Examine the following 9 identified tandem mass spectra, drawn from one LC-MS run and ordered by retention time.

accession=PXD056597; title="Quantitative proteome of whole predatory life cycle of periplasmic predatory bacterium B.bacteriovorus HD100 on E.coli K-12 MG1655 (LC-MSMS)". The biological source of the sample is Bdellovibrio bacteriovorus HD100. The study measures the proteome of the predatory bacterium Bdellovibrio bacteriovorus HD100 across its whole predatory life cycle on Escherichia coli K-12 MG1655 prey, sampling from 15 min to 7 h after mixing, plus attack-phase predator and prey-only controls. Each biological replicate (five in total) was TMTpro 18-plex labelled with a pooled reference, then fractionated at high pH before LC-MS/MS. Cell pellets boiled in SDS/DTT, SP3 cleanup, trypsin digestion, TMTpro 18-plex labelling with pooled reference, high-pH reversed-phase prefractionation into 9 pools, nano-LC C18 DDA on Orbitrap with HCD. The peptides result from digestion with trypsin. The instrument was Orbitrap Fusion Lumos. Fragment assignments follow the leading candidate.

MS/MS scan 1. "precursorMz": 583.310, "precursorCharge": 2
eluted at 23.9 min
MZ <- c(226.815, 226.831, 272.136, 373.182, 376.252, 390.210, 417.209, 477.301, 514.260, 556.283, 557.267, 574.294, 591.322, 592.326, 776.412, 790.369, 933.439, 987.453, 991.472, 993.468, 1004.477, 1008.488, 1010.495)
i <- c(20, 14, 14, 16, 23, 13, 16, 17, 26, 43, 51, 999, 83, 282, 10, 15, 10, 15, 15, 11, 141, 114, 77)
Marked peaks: 272.136 y3-NH3, 373.182 y4-NH3, 376.252 b1, 390.210 y4, 477.301 b2, 556.283 y6-H2O, 557.267 y6-NH3, 574.294 y6, 592.326 b3, 776.412 b5, 790.369 y8
Sequences that fit:
#1 [TMTpro]-ATDPSTGGR (high)
Theoretical neutral mass: 1164.6060 Da
From protein: 2-oxoisovalerate dehydrogenase subunit alpha (Bd0972, Q6MP90)
Protein positions: 140-148
Species: Bdellovibrio bacteriovorus

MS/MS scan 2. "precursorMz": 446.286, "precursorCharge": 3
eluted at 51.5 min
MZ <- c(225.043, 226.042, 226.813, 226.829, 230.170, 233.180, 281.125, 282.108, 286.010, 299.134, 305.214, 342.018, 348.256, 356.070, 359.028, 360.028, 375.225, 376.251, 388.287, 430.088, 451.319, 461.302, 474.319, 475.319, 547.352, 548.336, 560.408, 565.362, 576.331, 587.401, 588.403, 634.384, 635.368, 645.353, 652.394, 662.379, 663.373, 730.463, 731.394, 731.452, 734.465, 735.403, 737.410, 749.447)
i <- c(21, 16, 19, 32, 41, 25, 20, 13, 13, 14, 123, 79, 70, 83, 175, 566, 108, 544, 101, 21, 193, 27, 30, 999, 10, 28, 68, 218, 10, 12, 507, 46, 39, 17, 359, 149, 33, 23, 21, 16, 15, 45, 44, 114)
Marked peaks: 281.125 int(PSN-H2O), 299.134 int(PSN), 305.214 whole tag, 348.256 a1, 375.225 y4++, 376.251 b1, 451.319 y1, 475.319 b2, 547.352 y2-H2O, 548.336 y2-NH3, 560.408 a3, 565.362 y2, 588.403 b3, 634.384 y3-H2O, 635.368 y3-NH3, 652.394 y3, 749.447 y4
Sequences that fit:
#1 [TMTpro]-AVLPSNK[TMTpro] (high)
Theoretical neutral mass: 1335.8371 Da
From protein: uroporphyrinogen decarboxylase (hemE, Q6MHT6)
Protein positions: 127-133
Species: Bdellovibrio bacteriovorus

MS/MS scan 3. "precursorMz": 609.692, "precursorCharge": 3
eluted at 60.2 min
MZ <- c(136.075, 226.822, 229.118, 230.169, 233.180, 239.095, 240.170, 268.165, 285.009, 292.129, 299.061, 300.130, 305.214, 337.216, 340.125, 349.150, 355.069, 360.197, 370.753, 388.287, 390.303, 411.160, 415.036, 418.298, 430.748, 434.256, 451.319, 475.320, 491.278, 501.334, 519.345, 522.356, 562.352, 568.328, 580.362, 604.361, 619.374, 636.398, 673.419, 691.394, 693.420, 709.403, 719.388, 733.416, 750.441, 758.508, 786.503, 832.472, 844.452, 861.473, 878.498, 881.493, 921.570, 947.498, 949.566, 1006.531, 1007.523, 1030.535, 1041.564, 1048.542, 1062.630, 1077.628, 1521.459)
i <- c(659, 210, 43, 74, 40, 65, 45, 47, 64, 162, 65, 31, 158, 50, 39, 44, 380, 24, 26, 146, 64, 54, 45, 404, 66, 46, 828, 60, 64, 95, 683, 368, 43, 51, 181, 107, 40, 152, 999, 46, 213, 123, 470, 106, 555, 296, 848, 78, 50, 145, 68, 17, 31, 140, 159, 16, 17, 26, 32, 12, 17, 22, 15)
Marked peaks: 136.075 immonium Y, 268.165 int(PGI), 292.129 int(YQ), 300.130 int(GGNA), 305.214 whole tag, 349.150 int(YQG), 390.303 a1, 418.298 b1, 451.319 y1, 501.334 b2-H2O, 519.345 b2, 522.356 y2, 619.374 y3-NH3, 636.398 y3, 673.419 b4, 693.420 y4, 733.416 y5-NH3, 750.441 y5, 758.508 a5, 786.503 b5, 861.473 y6-NH3, 878.498 y6, 921.570 a6, 949.566 b6, 1041.564 y7, 1077.628 b7
Sequences that fit:
#1 [TMTpro]-LTPGIYQGGNAK[TMTpro] (high)
Theoretical neutral mass: 1826.0547 Da
From protein: 5'-nucleotidase (Bd3551, Q6MHJ1)
Protein positions: 273-284
Species: Bdellovibrio bacteriovorus
Looks chimeric with: [TMTpro]-EGLDLDTAEEK[TMTpro]/3 at m/z 610.00, with 491.278 b2, 580.362 y2, 604.361 b3, 709.403 y3, 719.388 b4, 832.472 b5, 881.493 y5, 947.498 b6, 1048.542 b7

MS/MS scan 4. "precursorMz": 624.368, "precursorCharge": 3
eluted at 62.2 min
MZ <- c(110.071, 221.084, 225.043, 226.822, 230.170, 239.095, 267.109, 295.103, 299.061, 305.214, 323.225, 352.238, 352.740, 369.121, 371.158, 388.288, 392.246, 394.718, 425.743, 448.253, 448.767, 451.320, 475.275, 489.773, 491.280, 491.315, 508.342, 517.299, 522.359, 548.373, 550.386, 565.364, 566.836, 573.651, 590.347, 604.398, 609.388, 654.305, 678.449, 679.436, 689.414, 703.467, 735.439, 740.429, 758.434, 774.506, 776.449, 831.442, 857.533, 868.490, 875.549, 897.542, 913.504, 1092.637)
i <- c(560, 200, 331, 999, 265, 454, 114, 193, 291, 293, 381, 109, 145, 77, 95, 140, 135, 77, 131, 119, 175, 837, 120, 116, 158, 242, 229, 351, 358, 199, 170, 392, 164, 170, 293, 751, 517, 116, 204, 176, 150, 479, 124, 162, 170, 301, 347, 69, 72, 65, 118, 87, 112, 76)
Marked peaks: 305.214 whole tag, 392.246 b1, 425.743 y5-H2O++, 451.320 y1, 489.773 y6-H2O++, 491.315 b2, 522.359 y2, 604.398 b3, 609.388 y3, 703.467 b4, 740.429 y4, 774.506 b5, 857.533 b6-H2O, 868.490 y5, 875.549 b6
Sequences that fit:
#1 [TMTpro]-SVIVATQQMSAK[TMTpro] (high)
Theoretical neutral mass: 1870.0843 Da
From protein: Transporter (Bd1945, Q6MLR2)
Protein positions: 72-83
Species: Bdellovibrio bacteriovorus

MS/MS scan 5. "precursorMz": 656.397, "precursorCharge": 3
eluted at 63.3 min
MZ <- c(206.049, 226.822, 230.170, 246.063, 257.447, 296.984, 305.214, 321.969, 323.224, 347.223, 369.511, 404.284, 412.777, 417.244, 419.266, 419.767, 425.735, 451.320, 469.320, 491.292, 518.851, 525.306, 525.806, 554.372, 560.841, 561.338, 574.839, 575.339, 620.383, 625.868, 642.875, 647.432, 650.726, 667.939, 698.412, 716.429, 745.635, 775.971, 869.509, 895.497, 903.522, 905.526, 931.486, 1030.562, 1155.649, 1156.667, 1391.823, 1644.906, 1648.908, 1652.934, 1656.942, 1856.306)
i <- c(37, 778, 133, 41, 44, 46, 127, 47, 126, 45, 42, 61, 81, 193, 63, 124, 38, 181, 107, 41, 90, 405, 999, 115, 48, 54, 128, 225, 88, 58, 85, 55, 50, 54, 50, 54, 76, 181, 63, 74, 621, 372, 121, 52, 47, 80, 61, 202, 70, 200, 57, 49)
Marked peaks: 305.214 whole tag, 412.777 b2++, 417.244 y3, 469.320 b3++, 518.851 b4++, 554.372 b5++, 650.726 p-NH3+++, 667.939 b7++, 775.971 b9++, 931.486 y8, 1030.562 y9
Sequences that fit:
#1 [TMTpro]-SK[TMTpro]LVALNTDIER (fairly high)
Theoretical neutral mass: 1966.1708 Da
From protein: Gliding-motility protein MglA (MglA, Q6MH29)
Protein positions: 42-53
Species: Bdellovibrio bacteriovorus

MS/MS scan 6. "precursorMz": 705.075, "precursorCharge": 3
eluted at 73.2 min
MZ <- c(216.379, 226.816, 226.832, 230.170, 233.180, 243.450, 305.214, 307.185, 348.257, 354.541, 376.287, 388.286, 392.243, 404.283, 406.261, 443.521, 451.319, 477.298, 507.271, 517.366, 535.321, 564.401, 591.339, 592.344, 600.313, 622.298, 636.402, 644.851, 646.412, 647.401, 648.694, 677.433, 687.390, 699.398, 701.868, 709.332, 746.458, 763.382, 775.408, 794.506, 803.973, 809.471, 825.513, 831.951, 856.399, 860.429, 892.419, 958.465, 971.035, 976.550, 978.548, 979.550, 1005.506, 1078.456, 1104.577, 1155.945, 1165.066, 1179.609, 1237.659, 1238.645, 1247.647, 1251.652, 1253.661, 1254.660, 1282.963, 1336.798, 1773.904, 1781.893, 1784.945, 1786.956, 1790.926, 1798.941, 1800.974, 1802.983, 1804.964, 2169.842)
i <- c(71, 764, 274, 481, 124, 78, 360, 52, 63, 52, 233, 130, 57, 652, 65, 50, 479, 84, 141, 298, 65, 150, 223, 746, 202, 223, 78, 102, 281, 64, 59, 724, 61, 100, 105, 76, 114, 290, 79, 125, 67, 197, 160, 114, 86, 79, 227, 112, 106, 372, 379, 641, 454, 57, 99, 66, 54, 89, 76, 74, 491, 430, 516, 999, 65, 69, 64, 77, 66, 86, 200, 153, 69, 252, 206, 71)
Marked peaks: 305.214 whole tag, 392.243 b1, 451.319 y1, 507.271 b2, 564.401 y2, 622.298 b3, 644.851 b6++, 699.398 p-NH3+++, 701.868 b7++, 709.332 b4, 746.458 y7++, 775.408 b8++, 803.973 y8++, 825.513 y4, 831.951 b9++, 856.399 b5
Sequences that fit:
#1 [TMTpro]-SDDSFK[TMTpro]NFLK[TMTpro] (fairly high)
Theoretical neutral mass: 2112.2037 Da
From protein: Uncharacterized protein (Bd0882, Q6MPH2)
Protein positions: 2-11
Species: Bdellovibrio bacteriovorus

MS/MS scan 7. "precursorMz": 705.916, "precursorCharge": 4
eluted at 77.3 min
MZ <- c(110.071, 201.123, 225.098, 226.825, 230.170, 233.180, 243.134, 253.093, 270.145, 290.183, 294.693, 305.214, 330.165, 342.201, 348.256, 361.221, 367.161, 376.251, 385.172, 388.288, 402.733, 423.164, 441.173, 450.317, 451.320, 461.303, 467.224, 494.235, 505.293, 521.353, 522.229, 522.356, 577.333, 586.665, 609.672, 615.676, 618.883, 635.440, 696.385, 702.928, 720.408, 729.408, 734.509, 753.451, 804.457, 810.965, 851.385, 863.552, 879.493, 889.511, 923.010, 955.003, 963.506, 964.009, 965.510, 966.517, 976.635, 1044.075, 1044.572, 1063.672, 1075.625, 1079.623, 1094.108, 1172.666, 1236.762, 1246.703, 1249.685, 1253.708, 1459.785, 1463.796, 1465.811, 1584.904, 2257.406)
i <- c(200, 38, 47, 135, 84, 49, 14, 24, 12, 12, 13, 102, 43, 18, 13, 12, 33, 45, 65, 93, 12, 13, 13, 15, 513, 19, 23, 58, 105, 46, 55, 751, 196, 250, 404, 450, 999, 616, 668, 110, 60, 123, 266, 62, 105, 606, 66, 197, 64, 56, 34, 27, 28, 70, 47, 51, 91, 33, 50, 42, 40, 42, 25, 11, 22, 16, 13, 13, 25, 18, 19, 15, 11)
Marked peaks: 110.071 immonium H, 201.123 int(SL), 225.098 int(HS), 243.134 int(LE), 253.093 int(DH), 270.145 int(PAT), 305.214 whole tag, 330.165 int(SLE), 342.201 int(LEV), 348.256 a1, 376.251 b1, 385.172 int(PATD), 441.173 int(TDHS), 451.320 y1, 467.224 int(HSLE), 505.293 b2, 522.229 int(PATDH), 522.356 y2, 586.665 b10+++, 615.676 b11+++, 618.883 b5++, 635.440 y3, 696.385 b13+++, 702.928 b7++, 729.408 b14+++, 734.509 y4, 753.451 b8++, 804.457 b4, 810.965 b9++, 863.552 y5, 879.493 b10++, 923.010 b11++, 976.635 y6, 1044.075 b13++, 1044.572 b13++ 13C, 1063.672 y7, 1236.762 b5, 1584.904 y12
Sequences that fit:
#1 [TMTpro]-AEWLK[TMTpro]PATDHSLEVLAK[TMTpro] (high)
Theoretical neutral mass: 2819.6367 Da
From protein: Ferrochelatase (hemH, Q6MHT3)
Protein positions: 256-272
Species: Bdellovibrio bacteriovorus

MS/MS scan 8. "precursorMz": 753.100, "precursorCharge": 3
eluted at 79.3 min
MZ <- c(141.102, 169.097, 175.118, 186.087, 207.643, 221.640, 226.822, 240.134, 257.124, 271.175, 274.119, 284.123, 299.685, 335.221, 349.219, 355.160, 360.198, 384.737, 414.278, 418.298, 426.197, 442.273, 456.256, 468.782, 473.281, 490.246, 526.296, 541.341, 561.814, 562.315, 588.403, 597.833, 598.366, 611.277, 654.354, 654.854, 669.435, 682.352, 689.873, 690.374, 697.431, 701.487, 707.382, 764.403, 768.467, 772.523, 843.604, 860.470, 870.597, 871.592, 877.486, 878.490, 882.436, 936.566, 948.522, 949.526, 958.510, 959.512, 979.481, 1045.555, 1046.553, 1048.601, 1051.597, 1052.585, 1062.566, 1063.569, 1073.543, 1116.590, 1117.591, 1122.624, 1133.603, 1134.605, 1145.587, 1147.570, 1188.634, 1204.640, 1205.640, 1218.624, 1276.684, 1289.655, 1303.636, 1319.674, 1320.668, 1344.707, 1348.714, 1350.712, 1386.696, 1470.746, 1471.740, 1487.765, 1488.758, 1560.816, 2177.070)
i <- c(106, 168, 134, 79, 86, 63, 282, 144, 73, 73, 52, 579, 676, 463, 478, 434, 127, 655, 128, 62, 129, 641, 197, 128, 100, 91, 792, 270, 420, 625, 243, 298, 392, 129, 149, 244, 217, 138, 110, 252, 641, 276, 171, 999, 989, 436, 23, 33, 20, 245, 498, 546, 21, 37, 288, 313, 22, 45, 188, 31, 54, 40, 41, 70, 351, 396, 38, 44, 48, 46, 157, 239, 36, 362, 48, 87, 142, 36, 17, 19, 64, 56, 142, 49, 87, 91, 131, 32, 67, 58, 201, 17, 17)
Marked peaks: 175.118 y1, 418.298 b1, 456.256 y4, 490.246 y9++, 588.403 b3, 682.352 y6, 701.487 b4, 772.523 b5, 871.592 b6, 882.436 y8, 979.481 y9, 1147.570 y11, 1289.655 y13, 1386.696 y14
Sequences that fit:
#1 [TMTpro]-LVALAVPAAPAPEAPEPPSR (fairly high)
Theoretical neutral mass: 2256.2803 Da
From protein: Uncharacterized protein (Bd1584, Q6MMP2)
Protein positions: 197-216
Species: Bdellovibrio bacteriovorus
Looks chimeric with: [TMTpro]-HVGVAPADAANALGSFINAR/3 at m/z 752.41, with 360.198 y3, 473.281 y4, 541.341 b2, 598.366 b3, 697.431 b4, 707.382 y6, 764.403 y7, 768.467 b5, 877.486 y8, 948.522 y9, 1062.566 y10, 1122.624 b9, 1133.603 y11, 1204.640 y12, 1319.674 y13, 1487.765 y15

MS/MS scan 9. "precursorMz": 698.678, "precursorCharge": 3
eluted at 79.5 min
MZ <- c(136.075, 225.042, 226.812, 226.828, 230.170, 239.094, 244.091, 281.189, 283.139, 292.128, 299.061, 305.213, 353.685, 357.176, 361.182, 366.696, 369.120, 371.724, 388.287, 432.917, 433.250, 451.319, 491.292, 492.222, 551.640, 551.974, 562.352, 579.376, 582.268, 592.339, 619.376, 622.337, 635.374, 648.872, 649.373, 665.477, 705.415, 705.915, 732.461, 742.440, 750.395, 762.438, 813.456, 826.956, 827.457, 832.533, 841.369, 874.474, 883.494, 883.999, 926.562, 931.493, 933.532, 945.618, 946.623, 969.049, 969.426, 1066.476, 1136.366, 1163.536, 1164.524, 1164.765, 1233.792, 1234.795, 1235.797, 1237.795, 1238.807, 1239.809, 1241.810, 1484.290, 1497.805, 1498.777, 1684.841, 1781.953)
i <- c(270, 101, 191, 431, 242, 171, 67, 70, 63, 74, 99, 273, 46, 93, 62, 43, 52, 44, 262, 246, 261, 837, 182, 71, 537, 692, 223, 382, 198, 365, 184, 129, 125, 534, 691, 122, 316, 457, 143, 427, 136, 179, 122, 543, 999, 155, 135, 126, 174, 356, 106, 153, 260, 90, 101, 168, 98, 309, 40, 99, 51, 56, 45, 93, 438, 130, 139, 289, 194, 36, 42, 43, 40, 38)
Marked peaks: 305.213 whole tag, 361.182 y3, 491.292 b1, 492.222 y4, 582.268 y10++, 592.339 b2, 841.369 y7, 874.474 b5, 931.493 b6, 969.426 y8, 1066.476 y9, 1163.536 y10
Sequences that fit:
#1 [TMTpro]-WTPGQGPPQMFAMADR (fairly high)
Theoretical neutral mass: 2093.0147 Da
From protein: Putative sulfatase (Bd2884, Q6MJ97)
Protein positions: 590-605
Species: Bdellovibrio bacteriovorus
Looks chimeric with: [TMTpro]-ESTQNK[TMTpro]LNEIVAIYQK[TMTpro]/4 at m/z 698.41, with 451.319 y1, 579.376 y2, 622.337 b3, 742.440 y3, 750.395 b4, 926.562 y5